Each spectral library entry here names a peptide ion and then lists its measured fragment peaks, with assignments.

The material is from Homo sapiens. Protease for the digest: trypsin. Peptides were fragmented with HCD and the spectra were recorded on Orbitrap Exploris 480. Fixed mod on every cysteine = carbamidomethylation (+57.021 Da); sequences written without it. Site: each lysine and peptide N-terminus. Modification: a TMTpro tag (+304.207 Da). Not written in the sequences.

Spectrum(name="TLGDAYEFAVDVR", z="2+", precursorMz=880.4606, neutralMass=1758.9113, mz=[110.071, 120.081, 136.075, 138.055, 175.119, 230.170, 233.180, 257.160, 274.187, 305.214, 323.224, 388.288, 390.303, 406.262, 418.298, 451.319, 531.381, 564.403, 626.345, 645.424, 662.449, 691.392, 706.387, 745.489, 762.429, 773.482, 776.482, 925.490, 983.619, 986.619, 1054.535, 1069.529, 1241.583, 1354.656, 1486.735, 1598.781, 1602.795, 1603.792, 1604.977, 1605.798], intensity=[0.14, 0.28, 0.20, 0.07, 0.26, 0.28, 0.13, 0.06, 1.00, 0.37, 0.21, 0.10, 0.17, 0.15, 0.51, 0.35, 0.22, 0.34, 0.06, 0.27, 0.08, 0.11, 0.10, 0.11, 0.11, 0.42, 0.65, 0.08, 0.17, 0.32, 0.11, 0.30, 0.07, 0.09, 0.09, 0.09, 0.08, 0.20, 0.11, 0.25], annotation=["", "F immonium", "Y immonium", "", "y1", "", "", "y2-NH3", "y2", "intact tag", "", "", "", "b1", "", "", "", "", "", "", "", "b4", "y6", "", "b5", "", "", "b6", "", "", "b7", "y9", "y11", "y12", "b11", "", "", "", "", ""])
Conf.: 99%

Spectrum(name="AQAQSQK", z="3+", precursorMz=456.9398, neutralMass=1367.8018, mz=[110.071, 153.066, 171.076, 175.119, 181.060, 183.076, 198.087, 199.071, 200.103, 216.097, 230.170, 238.661, 252.658, 281.187, 281.679, 288.177, 301.676, 305.214, 348.256, 376.251, 388.287, 393.277, 420.241, 451.319, 474.802, 476.314, 487.281, 503.305, 504.309, 530.325, 547.351, 558.319, 562.351, 575.346, 579.377, 592.372, 649.382, 666.409, 703.404, 777.440], intensity=[0.04, 0.04, 0.07, 0.05, 0.04, 0.03, 0.06, 0.06, 0.07, 0.05, 0.11, 0.06, 0.14, 0.07, 0.08, 0.06, 0.03, 0.20, 0.07, 0.56, 0.07, 0.22, 0.05, 0.62, 0.04, 0.09, 0.05, 0.04, 1.00, 0.05, 0.10, 0.09, 0.23, 0.45, 0.16, 0.05, 0.03, 0.28, 0.09, 0.04], annotation=["", "", "", "", "", "", "int(QS-H2O)", "", "int(QA)", "int(QS)", "", "", "", "", "y2-NH3++", "", "", "intact tag", "a1", "b1", "", "", "", "y1", "", "a2", "b2-NH3", "", "b2", "", "a3", "b3-NH3", "y2-NH3", "b3", "y2", "", "y3-NH3", "y3", "b4", "y4-NH3"])
Conf.: 99%

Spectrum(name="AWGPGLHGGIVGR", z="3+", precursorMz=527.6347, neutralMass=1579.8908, mz=[110.071, 115.086, 155.081, 158.092, 159.091, 175.119, 195.087, 212.102, 228.134, 230.170, 287.668, 305.214, 314.181, 316.179, 323.224, 331.208, 348.200, 348.256, 376.251, 481.779, 501.313, 510.290, 512.288, 558.297, 558.334, 562.328, 603.330, 619.351, 678.365, 695.393, 745.433, 773.424, 808.477, 858.513, 865.495, 886.508, 962.548, 1019.570, 1205.651, 1276.692], intensity=[0.92, 0.05, 0.06, 0.06, 0.09, 0.19, 0.06, 0.05, 0.05, 0.05, 0.06, 0.11, 0.08, 0.04, 0.08, 0.06, 0.42, 0.05, 0.25, 0.09, 0.14, 0.06, 0.07, 0.05, 1.00, 0.16, 0.06, 0.39, 0.05, 0.42, 0.05, 0.44, 0.06, 0.13, 0.15, 0.17, 0.15, 0.24, 0.11, 0.05], annotation=["H immonium", "", "int(GP)", "y1-NH3", "W immonium", "y1", "int(HG)", "int(GPG)", "int(GGI)", "", "", "intact tag", "y3-NH3", "", "", "y3", "y7++", "a1", "b1", "y10++", "y5", "y11++", "b7++", "", "y6", "b2", "y12++", "b3", "y7-NH3", "y7", "a5", "b5", "y8", "a6", "y9", "b6", "y10", "y11", "y12", ""])
Conf.: 99%